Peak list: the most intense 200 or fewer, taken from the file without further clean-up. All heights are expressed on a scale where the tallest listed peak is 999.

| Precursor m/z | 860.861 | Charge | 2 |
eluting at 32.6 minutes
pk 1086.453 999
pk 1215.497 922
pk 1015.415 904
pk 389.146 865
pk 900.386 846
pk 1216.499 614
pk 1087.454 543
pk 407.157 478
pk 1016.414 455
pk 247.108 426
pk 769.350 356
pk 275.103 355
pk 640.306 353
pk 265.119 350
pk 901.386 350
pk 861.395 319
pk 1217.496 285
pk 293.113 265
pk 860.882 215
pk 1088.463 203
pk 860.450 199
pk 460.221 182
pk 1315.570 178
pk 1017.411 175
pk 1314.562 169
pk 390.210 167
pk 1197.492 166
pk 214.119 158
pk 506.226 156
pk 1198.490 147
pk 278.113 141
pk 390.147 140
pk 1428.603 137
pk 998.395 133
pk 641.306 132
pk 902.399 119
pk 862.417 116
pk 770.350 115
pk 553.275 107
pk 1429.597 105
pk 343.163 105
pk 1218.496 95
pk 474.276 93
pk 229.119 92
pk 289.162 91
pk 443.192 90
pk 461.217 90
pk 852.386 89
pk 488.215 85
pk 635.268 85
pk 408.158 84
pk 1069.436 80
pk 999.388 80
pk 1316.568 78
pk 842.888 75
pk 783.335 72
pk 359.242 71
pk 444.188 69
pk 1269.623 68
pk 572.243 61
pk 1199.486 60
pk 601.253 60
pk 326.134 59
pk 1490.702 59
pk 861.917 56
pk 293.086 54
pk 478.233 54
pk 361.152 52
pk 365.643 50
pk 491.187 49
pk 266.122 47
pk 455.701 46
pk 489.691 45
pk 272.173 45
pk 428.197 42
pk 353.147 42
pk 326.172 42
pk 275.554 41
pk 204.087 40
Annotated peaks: y2+ +NR at 289.162, y3+ +T at 390.210, y4+ +Y at 553.275, y5+ +S at 640.306, y6+ +E at 769.350, y7+ +M at 900.386, y8+ +N(deam) at 1015.415, y9+ +A at 1086.453, y10+ +E at 1215.497, y11+ +V at 1314.562, y12+ +N at 1428.603, b2+ +EY at 293.113, b3+ +N at 407.157, b4+ +V at 506.226, b5+ +E at 635.268, y8-NH3+ at 998.395, y9-NH3+ at 1069.436, y10-H2O+ at 1197.492, b2-H2O+ at 275.103, b3-H2O+ at 389.146, b4-H2O+ at 488.215, a2+ at 265.119, a4+ at 478.233, NV internal at 214.119, VE internal at 229.119, YN internal at 278.113, NVE internal at 343.163, a2+ isotope at 266.122, b3-H2O+ isotope at 390.147, b3+ isotope at 408.158, y5+ isotope at 641.306, y6+ isotope at 770.350, y7+ isotope at 901.386, y8+ isotope at 1016.414, y8+ 2nd isotope at 1017.411, y9+ isotope at 1087.454, y9+ 2nd isotope at 1088.463, y10-H2O+ isotope at 1198.490, y10-H2O+ 2nd isotope at 1199.486, y10+ isotope at 1216.499, y10+ 2nd isotope at 1217.496, y10+ 3rd isotope at 1218.496, y11+ isotope at 1315.570, y11+ 2nd isotope at 1316.568, y12+ isotope at 1429.597
Rank 1: EYNVEAN(deam)MESYTNR (99%)
Modifications: deamidation on N7; Molecular formula: C71H105N19O29S; Calculated monoisotopic mass: 1719.7046 Da; Intensity explained: 79%; From protein: Arylphorin (LOC113516268, Q24995); Residues: 63-76; Organism: Galleria mellonella; Neutral mass: 1719.707 Da; Order not fixed by the main ion series: E1-Y2, N13-R14

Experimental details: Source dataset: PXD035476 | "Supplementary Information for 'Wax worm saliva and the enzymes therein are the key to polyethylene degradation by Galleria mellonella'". In terms of species, the sample is from Galleria mellonella. The sample: material: saliva; time: larva; medium: beeswax. Digest: trypsin. Run on Q Exactive HF.